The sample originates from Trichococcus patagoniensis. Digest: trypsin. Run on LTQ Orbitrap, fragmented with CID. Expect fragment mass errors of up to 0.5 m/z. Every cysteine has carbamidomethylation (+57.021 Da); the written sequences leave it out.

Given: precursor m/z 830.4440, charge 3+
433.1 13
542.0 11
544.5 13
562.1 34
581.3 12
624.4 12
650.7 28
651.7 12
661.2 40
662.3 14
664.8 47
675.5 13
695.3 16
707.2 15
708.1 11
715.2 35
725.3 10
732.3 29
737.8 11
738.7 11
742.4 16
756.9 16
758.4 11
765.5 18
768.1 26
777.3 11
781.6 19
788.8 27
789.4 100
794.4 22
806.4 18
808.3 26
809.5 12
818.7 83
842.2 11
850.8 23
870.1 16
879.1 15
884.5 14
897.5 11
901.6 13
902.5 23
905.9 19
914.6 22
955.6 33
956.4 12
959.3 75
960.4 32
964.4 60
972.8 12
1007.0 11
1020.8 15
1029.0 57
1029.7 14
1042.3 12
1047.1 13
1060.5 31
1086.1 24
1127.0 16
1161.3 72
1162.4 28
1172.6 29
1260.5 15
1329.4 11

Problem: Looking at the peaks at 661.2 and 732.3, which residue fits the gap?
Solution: Peak-to-peak difference 71.1; matches alanine (A), residue mass 71.0.

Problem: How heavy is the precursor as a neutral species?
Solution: From (m/z − 1.00728) × 3 we get 2488.310 Da.

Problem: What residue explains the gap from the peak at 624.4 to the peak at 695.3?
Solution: The residue mass of alanine (A) is 71.0, which matches the gap of 70.9.

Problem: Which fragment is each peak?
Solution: 433.1 y4, 562.1 y5, 661.2 y6, 732.3 y7, 789.4 y8, 902.5 y9, 959.3 y10, 1060.5 y11, 581.3 y12^2, 1260.5 y13, 768.1 y16^2, 1047.1 y21^2, 1161.3 y23^2, 624.4 b6, 695.3 b7, 808.3 b8, 1172.6 b11, 664.8 b13^2, 715.2 b14^2, 794.4 b16^2, 850.8 b17^2, 964.4 b20^2, 1029.0 b21^2, 1086.1 b22^2, 884.5 y9-18, 955.6 b9 or b20-18^2, 662.3 y6 13C, 809.5 b8 13C, 960.4 y10 13C

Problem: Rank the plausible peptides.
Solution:
1) APLDKVALFGCGVTTGLGAVENTAK | 0.99

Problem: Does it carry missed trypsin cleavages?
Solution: 1, C-terminal to K5.

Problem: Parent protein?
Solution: S-(hydroxymethyl)glutathione dehydrogenase (C8U37_10426, A0A2T5INK7), residues 159 to 183.

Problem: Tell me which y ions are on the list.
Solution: y4, y5, y6, y7, y8, y9, y10, y11, y12, y13, y16, y21 and y23.